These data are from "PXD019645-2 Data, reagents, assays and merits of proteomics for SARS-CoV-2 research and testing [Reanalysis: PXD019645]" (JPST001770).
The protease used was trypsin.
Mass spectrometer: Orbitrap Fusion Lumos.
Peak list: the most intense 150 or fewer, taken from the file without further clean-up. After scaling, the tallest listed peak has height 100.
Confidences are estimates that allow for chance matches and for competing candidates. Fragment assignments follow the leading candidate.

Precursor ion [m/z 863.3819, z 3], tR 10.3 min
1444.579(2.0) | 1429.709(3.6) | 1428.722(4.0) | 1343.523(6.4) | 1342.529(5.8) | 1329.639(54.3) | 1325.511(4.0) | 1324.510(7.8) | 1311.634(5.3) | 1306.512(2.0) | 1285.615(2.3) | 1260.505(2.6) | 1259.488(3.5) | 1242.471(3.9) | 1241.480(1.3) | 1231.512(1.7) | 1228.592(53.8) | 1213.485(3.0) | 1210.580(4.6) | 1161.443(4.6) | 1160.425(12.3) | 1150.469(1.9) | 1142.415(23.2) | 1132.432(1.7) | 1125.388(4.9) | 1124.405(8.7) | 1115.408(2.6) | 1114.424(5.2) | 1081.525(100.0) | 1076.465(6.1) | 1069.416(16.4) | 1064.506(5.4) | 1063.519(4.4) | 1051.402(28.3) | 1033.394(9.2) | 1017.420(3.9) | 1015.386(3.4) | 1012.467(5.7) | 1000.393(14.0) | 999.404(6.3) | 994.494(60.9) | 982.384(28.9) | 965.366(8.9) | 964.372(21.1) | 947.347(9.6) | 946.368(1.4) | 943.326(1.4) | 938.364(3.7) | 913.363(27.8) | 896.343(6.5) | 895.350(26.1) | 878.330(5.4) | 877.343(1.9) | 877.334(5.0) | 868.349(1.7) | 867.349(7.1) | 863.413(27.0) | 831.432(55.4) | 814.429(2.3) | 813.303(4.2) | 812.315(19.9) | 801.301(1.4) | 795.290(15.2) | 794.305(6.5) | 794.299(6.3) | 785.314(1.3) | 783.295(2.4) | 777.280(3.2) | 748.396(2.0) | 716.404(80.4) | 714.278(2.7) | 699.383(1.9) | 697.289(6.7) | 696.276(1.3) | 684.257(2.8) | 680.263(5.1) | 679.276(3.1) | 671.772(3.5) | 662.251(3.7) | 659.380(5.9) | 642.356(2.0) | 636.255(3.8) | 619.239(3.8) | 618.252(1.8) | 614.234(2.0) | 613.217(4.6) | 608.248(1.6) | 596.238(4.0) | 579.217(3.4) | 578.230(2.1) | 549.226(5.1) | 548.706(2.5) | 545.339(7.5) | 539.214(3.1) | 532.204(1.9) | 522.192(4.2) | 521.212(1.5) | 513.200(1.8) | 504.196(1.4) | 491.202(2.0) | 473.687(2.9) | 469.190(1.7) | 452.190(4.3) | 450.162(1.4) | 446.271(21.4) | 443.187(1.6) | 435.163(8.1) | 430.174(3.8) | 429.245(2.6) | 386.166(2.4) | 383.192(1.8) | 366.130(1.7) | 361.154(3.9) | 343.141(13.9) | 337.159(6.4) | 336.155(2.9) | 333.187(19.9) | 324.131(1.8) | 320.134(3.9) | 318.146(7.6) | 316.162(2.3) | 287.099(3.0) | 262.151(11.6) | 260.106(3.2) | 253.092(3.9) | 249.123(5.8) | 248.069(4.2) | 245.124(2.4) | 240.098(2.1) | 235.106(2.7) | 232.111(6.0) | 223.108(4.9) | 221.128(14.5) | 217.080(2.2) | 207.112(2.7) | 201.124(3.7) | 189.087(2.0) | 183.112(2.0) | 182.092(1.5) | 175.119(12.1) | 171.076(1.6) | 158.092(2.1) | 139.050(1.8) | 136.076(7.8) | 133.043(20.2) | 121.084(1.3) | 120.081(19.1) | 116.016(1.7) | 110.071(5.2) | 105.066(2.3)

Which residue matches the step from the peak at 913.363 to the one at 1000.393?
The spacing of 87.030 matches serine (S), whose residue mass is 87.032.

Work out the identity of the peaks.
* 110.07 = imm H
* 120.08 = imm F
* 121.08 = imm F isotope
* 133.04 = imm C(cam)
* 136.08 = imm Y
* 158.09 = y1-17
* 171.08 = int TS-18
* 175.12 = y1
* 182.09 = b2-18
* 183.11 = int VT-18
* 189.09 = int TS
* 201.12 = int VT
* 207.11 = int FS-28
* 217.08 = int TD
* 221.13 = int TF-28
* 232.11 = int C[Carbamidomethyl]V-28
* 235.11 = int FS
* 245.12 = y2-17
* 248.07 = int SC[Carbamidomethyl]
* 249.12 = int TF
* 253.09 = int HD
* 260.11 = int C[Carbamidomethyl]V
* 262.15 = y2
* 287.10 = int DGN
* 316.16 = y3-17
* 318.15 = int TFS-18
* 320.13 = b3-17
* 324.13 = int AHD
* 333.19 = y3
* 336.16 = int TFS
* 337.16 = b3
* 343.14 = int C[Carbamidomethyl]VT-18
* 361.15 = int C[Carbamidomethyl]VT
* 366.13 = int SYD
* 386.17 = int DGNV
* 429.25 = y4-17
* 435.16 = b4-17
* 446.27 = y4
* 450.16 = int YDGN
* 452.19 = b4
* 513.20 = int FSYD
* 521.21 = b5-18
* 522.19 = b5-17
* 539.21 = b5
* 545.34 = y5
* 578.23 = b6-18
* 579.22 = b6-17
* 596.24 = b6
* 642.36 = y6-17
* 659.38 = y6
* 671.77 = b13-18^2+
* 679.28 = b7-18
* 680.26 = b7-17
* 697.29 = b7
* 699.38 = y7-17
* 716.40 = y7
* 794.31 = b8-18
* 795.29 = b8-17
* 812.32 = b8
* 831.43 = y8
* 895.35 = b9-18
* 896.34 = b9-17
* 913.36 = b9
* 982.38 = b10-18
* 994.49 = y9
* 1000.39 = b10
* 1063.52 = y10-18
* 1064.51 = y10-17
* 1081.53 = y10
* 1132.43 = a11
* 1142.42 = b11-18
* 1160.43 = b11
* 1210.58 = y11-18
* 1228.59 = y11
* 1241.48 = b12-18
* 1242.47 = b12-17
* 1259.49 = b12
* 1311.63 = y12-18
* 1329.64 = y12
* 1342.53 = b13-18
* 1343.52 = b13-17
* 1428.72 = y13

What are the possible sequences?
  QAHDSGTDTSC[Carbamidomethyl]VTFSYDGNVLASR | 99%